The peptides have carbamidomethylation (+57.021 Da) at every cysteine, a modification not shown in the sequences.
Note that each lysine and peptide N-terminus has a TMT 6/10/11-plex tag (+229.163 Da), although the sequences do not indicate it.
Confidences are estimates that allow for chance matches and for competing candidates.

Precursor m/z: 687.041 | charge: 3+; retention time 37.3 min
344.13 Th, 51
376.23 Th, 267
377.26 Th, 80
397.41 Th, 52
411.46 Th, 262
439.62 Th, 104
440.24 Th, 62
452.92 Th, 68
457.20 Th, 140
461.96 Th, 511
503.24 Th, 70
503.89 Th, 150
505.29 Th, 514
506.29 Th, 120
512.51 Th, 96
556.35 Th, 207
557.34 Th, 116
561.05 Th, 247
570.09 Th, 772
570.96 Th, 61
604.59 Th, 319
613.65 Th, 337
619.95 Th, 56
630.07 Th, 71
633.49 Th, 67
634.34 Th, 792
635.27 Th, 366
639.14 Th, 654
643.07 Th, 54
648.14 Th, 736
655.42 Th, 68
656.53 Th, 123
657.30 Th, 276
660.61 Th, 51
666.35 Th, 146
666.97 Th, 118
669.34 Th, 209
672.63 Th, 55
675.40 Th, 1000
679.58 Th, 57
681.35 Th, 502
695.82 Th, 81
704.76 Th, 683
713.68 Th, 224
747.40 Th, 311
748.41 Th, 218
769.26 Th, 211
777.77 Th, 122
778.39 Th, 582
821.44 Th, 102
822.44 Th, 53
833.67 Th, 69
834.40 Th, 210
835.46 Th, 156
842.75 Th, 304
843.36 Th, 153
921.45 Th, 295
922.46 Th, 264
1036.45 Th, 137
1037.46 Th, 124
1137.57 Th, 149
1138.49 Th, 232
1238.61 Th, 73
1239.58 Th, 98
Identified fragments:
376.23	y1 +K
505.29	y2 +E
634.34	y3 +E
747.40	y4 +L
834.40	y5 +S
921.45	y6 +S
1036.45	y7 +D
1137.57	y8 +T
1238.61	y9 +T
619.95	y9++
344.13	b1 +N
457.20	b2 +I
556.35	b3 +V
821.44	b5 +QH
411.46	b5++
461.96	b6++ +T
512.51	b7++ +T
1138.49	b8 +D
570.09	b8++
613.65	b9++ +S
657.30	b10++ +S
713.68	b11++ +L
778.39	b12++ +E
842.75	b13++ +E
440.24	b2-NH3
666.35	b4-H2O
503.24	b7-H2O++
681.35	prec-H2O+++
377.26	y1 M+1
506.29	y2 M+1
635.27	y3 M+1
822.44	b5 M+1
Top candidate: NIVQHTTDSSLEEK [99%]
Formula: C82[13C]8H149N21[15N]2O31
Intensity explained: 56%
Protein: ESF1 homolog (ESF1, Q9H501)
Residues: 171-184
Taxon: Homo sapiens
Measured neutral mass: 2058.101 Da
Stretches of unproven order: Q4-H5

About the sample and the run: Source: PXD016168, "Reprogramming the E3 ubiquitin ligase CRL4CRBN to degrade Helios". The specimen is from Homo sapiens. Experimental condition: run type: fraction series; strain: Jurkat; material: cells; health: T-cell acute lymphoblastic leukemia cell line; time: 4 hours; tmt channels: vehicle (DMSO) x3, ALV1 1 µM, ALV2 1 µM; fraction: 5. The protein sample was treated with trypsin for digestion. Measured on Orbitrap Fusion Lumos (CID). Fragments were measured at unit resolution, so match them within 0.5 m/z.